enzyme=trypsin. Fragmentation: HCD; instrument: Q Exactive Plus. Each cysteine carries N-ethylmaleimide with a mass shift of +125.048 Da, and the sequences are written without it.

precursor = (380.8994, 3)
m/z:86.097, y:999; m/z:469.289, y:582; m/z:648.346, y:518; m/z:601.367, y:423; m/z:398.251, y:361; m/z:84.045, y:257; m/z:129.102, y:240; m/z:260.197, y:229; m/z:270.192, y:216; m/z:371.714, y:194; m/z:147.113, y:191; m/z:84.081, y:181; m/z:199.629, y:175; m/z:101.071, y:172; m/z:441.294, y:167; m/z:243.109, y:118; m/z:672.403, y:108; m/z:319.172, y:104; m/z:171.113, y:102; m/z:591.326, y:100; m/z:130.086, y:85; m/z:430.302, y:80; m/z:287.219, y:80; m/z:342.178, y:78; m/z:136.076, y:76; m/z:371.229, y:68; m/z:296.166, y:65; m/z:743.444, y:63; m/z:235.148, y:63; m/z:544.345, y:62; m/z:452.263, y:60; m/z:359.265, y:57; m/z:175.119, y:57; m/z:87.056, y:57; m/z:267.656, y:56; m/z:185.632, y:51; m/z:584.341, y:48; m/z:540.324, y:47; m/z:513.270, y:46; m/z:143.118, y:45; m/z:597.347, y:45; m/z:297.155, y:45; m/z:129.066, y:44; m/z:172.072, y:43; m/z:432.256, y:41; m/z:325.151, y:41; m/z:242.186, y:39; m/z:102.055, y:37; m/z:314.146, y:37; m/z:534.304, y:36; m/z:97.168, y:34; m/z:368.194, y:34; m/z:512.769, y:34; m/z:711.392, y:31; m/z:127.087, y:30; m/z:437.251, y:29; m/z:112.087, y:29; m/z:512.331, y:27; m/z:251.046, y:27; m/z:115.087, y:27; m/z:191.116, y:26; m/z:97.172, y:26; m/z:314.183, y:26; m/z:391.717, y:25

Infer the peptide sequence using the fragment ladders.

The neutral mass of the precursor (m/z 380.8994, 3+) is 1139.676 Da.

y series, C-terminal end first, starting from the mass of water plus a proton (19.018):
y1 147.113: +128.095 = K
y2 260.197: +113.084 = L/I
y3 359.265: +99.068 = V
y4 430.302: +71.037 = A
y5 544.345: +114.043 = N
y6 601.367: +57.022 = G
y7 672.403: +71.036 = A
y8 743.444: +71.041 = A
The whole peptide (MH+) lies 397.24 above the last y ion, matching a gap (residues unknown)

For the b series, read from the N-terminus and start from a proton (1.007):
b2 270.192: +269.185 = a gap that may be L/I + R (this step gives no order)
b3 398.251: +128.059 = Q
b4 469.289: +71.038 = A
b5 540.324: +71.035 = A
b6 597.347: +57.023 = G
b7 711.392: +114.045 = N

So far the sequence reads <gap 269.185>QAAGNAVLK, with masses in place of the unread parts. I and L are not distinguished.

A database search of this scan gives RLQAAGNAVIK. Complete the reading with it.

RL accounts for the 269.185 gap (calc. 269.185).
Whole peptide: calculated 1139.677 Da, measured 1139.676.

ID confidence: 99%
What each peak is:
86.097  imm(L/I)
469.289  b4
601.367  y6
398.251  b3
84.045  imm(Q-NH3)
129.102  y1-H2O
260.197  y2
270.192  b2
147.113  y1
84.081  imm(K-NH3)
199.629  b3++
101.071  imm(Q)
441.294  a4
243.109  internal-AGN
672.403  y7
130.086  y1-NH3
430.302  y4
342.178  internal-GNAV
743.444  y8
235.148  b4++
544.345  y5
452.263  b4-NH3
359.265  y3
87.056  imm(N)
584.341  y6-NH3
540.324  b5
597.347  b6
129.066  internal-AG
172.072  internal-GN
242.186  y2-H2O
314.146  internal-AAGN
711.392  b7
127.087  b2-NH3++
112.087  imm(R-NH3)
512.331  a5
191.116  b3-NH3++
391.717  b8++
Probably mixed in: IGGPVYR, 2+, precursor 381.22. Ions: b2 171.113, y1 175.119, y3 437.251, y4 534.304, y5 591.326, y6 648.346